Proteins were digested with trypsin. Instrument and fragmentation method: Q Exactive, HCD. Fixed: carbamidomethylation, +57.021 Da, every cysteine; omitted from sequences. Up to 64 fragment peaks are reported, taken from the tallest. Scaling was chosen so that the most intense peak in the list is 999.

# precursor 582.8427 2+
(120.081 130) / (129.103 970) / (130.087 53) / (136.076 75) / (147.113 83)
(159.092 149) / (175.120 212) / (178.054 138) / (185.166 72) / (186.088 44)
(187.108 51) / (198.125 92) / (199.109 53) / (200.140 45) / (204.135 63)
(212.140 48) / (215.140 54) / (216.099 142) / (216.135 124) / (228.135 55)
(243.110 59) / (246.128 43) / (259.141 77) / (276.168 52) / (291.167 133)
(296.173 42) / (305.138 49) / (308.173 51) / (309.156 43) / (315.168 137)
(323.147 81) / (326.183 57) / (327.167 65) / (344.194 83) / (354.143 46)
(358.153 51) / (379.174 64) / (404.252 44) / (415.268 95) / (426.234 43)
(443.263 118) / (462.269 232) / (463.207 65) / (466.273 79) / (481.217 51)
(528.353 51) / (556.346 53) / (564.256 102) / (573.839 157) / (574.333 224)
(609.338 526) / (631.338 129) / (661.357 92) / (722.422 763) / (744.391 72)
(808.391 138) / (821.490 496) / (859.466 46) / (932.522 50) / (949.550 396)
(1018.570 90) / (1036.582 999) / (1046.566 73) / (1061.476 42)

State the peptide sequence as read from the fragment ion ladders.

Precursor record: m/z 582.8427 | charge 2+ | neutral mass 1163.671 Da.

With water plus a proton (19.018) as the starting point, the y ladder from the C-terminus reads:
y1 175.120: +156.102 = R
y2 276.168: +101.048 = T
y4 462.269: +186.101 = a gap that could be S + V
y5 609.338: +147.069 = F
y6 722.422: +113.084 = L/I
y7 821.490: +99.068 = V
y8 949.550: +128.060 = Q
y9 1036.582: +87.032 = S
Last y ion to whole peptide (MH+): 128.10 = K

b series read N-terminus first; origin at a proton (1.007):
b2 216.135: +215.128 = a gap that could be K + S
b3 344.194: +128.059 = Q
b4 443.263: +99.069 = V
b5 556.346: +113.083 = L/I

So far the sequence reads KSQVLF<186.101>TR, with masses in place of the unread parts. L = Leu or Ile.

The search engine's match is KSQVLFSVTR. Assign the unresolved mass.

- SV: calculated 186.100, observed 186.101
Whole peptide: calculated 1163.666 Da, measured 1163.671.

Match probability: 0.99
Ion assignments:
ion	m/z
Imm-F	120.081
y1	175.120
internal SV	187.108
b2-H2O	198.125
b2-NH3	199.109
internal QV-CO	200.140
internal SQ	216.099
b2	216.135
internal QV	228.135
y2-NH3	259.141
y2	276.168
internal SQV	315.168
b3-H2O	326.183
b3-NH3	327.167
b3	344.194
a4	415.268
b4-NH3	426.234
b4	443.263
y4	462.269
y8-H2O^2	466.273
a5	528.353
b5	556.346
precursor-H2O^2	573.839
precursor-NH3^2	574.333
y5	609.338
y6	722.422
y7	821.490
y8-NH3	932.522
y8	949.550
y9-H2O	1018.570
y9	1036.582